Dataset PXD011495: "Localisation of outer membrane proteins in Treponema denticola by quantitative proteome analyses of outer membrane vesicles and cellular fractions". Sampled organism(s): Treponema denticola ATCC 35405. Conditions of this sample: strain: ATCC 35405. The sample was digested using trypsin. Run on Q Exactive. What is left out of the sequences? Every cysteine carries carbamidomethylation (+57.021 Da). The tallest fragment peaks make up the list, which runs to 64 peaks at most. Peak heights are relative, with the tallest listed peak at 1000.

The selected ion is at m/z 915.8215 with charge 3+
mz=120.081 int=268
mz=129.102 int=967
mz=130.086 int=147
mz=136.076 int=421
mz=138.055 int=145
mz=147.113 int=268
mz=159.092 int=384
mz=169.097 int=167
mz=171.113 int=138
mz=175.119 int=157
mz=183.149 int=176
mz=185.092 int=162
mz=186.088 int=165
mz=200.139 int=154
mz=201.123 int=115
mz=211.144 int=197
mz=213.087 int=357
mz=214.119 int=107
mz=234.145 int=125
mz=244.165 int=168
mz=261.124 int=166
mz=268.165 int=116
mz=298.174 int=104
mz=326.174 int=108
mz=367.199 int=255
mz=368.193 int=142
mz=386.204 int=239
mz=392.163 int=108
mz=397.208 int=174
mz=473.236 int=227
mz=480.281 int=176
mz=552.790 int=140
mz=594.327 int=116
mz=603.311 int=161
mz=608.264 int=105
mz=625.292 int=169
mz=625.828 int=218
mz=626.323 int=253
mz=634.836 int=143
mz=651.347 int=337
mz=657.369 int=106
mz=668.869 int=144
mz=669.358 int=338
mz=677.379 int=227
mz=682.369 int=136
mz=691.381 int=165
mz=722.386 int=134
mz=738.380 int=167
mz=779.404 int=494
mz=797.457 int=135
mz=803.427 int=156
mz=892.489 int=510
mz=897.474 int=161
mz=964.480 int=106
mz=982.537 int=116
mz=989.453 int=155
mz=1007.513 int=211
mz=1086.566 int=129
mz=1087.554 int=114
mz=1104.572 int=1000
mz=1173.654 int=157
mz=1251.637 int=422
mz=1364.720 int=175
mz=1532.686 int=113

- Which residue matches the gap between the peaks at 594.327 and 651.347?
  Gap 57.020: glycine (G), residue mass 57.021.

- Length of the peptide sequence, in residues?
  27 residues.

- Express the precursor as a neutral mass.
  The value is 2744.443 Da, the product of (m/z − 1.00728) and 3.

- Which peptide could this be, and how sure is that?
  KAADSPVKGQANTLIFPDLGAGNIGYK (0.99)

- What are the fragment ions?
  120.081 → imm. F
129.102 → y1-H2O
130.086 → y1-NH3
136.076 → imm. Y
147.113 → y1
171.113 → internal-LG
185.092 → b4-NH3²⁺
186.088 → internal-GQ
200.139 → b2
213.087 → internal-PD
326.174 → y6²⁺
367.199 → y3
368.193 → b4-H2O
386.204 → b4
473.236 → b5
480.281 → y4
552.790 → y11²⁺
594.327 → y5
625.828 → b13-H2O²⁺
626.323 → y12²⁺
634.836 → b13²⁺
651.347 → y6
669.358 → b7
682.369 → b14-H2O²⁺
691.381 → b14²⁺
722.386 → y7
779.404 → y8
797.457 → b8
892.489 → y9
982.537 → b10
1007.513 → y10
1086.566 → y11-H2O
1087.554 → y11-NH3
1104.572 → y11
1251.637 → y12
1364.720 → y13

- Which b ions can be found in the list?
  b2, b4, b5, b7, b8, b10, b13 and b14.

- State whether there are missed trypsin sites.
  2, namely after K1 and K8.

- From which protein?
  Phosphate acetyltransferase (pta, Q73RP3), residues 261 to 287.